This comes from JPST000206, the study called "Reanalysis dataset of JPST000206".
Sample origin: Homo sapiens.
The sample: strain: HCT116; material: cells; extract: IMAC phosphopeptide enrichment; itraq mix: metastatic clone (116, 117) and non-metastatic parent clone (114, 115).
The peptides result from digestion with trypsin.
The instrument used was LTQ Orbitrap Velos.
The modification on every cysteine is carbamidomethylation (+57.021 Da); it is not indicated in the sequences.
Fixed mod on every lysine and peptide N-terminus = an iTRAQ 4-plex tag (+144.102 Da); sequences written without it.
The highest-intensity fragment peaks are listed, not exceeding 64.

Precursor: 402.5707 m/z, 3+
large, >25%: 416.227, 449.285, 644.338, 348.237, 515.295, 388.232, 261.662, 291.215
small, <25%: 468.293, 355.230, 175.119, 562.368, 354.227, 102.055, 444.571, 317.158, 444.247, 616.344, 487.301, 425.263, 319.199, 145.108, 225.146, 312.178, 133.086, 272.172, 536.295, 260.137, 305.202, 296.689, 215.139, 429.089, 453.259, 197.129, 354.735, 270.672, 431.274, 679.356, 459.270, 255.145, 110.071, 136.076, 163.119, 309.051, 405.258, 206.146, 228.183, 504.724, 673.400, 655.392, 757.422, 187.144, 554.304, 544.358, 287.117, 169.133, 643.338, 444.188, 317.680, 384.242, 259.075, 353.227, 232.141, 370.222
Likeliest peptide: DGVVEITGK [near certain]
Formula: C47[13C]6H92N12[15N]2O17
Precursor mass error: -0.3 ppm
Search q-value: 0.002
Protein: Heat shock protein beta-1 (HSPB1, P04792)
Position in protein: 115-123
Protein's organism: Homo sapiens
Precursor neutral mass: 1204.690 Da
Labelled peaks:
immonium E	102.055
whole tag	145.108
int(IT-CO)	187.144
int(IT-H2O)	197.129
int(IT)	215.139
y3++	225.146
a1+	232.141
b1+	260.137
y1+	291.215
b2+	317.158
y2+	348.237
a3+	388.232
b3+	416.227
y3-H2O+	431.274
y3+	449.285
a4+	487.301
b4+	515.295
y4-H2O+	544.358
y4+	562.368
a5+	616.344
b5+	644.338
y5-H2O+	673.400
b6+	757.422